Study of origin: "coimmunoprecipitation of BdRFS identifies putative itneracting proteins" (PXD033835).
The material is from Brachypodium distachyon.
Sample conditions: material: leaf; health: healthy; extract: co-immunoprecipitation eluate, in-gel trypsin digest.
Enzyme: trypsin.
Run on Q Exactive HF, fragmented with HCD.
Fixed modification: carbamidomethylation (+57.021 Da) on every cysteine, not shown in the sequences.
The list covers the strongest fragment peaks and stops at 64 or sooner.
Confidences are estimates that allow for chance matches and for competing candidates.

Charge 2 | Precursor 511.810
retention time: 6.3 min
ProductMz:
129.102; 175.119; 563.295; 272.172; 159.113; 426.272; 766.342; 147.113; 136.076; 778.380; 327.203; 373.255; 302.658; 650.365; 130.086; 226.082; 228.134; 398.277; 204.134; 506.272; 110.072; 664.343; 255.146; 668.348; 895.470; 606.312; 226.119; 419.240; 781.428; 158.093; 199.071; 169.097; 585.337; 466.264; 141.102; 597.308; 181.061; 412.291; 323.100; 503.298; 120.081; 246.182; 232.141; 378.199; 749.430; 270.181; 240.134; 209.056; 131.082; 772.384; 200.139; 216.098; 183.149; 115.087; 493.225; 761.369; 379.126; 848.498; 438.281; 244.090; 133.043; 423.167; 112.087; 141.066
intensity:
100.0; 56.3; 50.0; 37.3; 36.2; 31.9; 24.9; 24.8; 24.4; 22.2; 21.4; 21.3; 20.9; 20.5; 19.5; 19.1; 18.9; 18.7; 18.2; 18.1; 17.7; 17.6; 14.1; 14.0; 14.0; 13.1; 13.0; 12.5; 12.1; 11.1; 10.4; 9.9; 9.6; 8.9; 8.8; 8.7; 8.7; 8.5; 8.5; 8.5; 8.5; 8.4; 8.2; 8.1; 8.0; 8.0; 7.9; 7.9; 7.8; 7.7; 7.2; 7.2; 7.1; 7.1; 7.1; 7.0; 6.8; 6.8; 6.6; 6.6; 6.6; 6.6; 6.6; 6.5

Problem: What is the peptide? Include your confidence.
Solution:
1) APIRPDVVR: fairly high, 95%

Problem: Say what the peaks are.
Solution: 112.087 [imm. R-NH3]; 141.102 [a2]; 158.093 [y1-NH3]; 169.097 [b2]; 175.119 [y1]; 373.255 [y3]; 438.281 [b4]; 503.298 [p-NH3^2]; 585.337 [y5]; 650.365 [b6]; 749.430 [b7]; 848.498 [b8]

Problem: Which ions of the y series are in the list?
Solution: y1, y3 and y5.

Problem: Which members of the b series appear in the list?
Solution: b2, b4, b6, b7 and b8.

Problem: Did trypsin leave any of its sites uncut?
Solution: There are none.

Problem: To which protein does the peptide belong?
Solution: Large ribosomal subunit protein uL4 C-terminal domain-containing protein (LOC100845116, I1GM81), residues 33 to 41.